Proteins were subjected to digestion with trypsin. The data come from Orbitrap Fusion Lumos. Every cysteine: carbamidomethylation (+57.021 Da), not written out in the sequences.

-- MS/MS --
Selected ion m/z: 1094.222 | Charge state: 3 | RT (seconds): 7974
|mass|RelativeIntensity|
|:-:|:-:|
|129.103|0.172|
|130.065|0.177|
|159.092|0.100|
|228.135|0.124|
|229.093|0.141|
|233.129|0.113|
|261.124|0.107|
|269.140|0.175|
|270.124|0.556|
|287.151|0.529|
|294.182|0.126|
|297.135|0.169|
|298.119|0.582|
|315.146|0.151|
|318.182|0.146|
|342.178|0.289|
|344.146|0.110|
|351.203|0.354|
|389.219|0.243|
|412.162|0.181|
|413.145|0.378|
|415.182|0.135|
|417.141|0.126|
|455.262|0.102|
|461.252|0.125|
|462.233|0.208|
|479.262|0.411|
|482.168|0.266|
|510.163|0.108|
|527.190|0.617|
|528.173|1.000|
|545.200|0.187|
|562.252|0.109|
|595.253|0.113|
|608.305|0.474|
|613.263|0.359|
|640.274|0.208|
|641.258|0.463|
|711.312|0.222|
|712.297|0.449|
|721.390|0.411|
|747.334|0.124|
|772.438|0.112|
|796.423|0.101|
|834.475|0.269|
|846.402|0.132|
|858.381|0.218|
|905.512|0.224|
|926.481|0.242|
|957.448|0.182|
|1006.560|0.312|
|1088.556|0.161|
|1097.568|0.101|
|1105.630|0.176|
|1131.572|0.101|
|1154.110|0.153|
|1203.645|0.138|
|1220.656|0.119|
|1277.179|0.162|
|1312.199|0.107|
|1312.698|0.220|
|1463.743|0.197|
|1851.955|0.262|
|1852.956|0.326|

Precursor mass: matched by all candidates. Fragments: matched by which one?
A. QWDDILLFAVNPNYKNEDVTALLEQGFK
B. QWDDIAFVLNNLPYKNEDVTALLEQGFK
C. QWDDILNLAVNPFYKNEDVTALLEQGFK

B fits best. b and y ions matched in the spectrum: 15 for A, 17 for B and 15 for C.

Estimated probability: 0.99
Peak labels: y1-H2O at 129.103, immonium W at 159.092, internal LN at 228.135, internal NN at 229.093, internal PY-CO at 233.129, internal PY at 261.124, a2 at 287.151, y2 at 294.182, b2-H2O at 297.135, b2-NH3 at 298.119, b2 at 315.146, internal AFV at 318.182, internal LNN at 342.178, internal DDI at 344.146, y3 at 351.203, internal PYK at 389.219, b3-H2O at 412.162, b3-NH3 at 413.145, internal DDIA at 415.182, internal WDD at 417.141, internal LNNL at 455.262, y4-H2O at 461.252, y4-NH3 at 462.233, y4 at 479.262, b4-H2O at 527.190, b4-NH3 at 528.173, b4 at 545.200, y5 at 608.305, b5-H2O at 640.274, b5-NH3 at 641.258, b6-H2O at 711.312, b6-NH3 at 712.297, y6 at 721.390, internal PYKNED at 747.334, y14++ at 796.423, y7 at 834.475, b7-H2O at 858.381, y8 at 905.512, y16++ at 926.481, b8-H2O at 957.448, y9 at 1006.560, y10 at 1105.630, y11 at 1220.656, y23++ at 1312.199, y23++ isotope at 1312.698, y13 at 1463.743, y16 at 1851.955, y16 isotope at 1852.956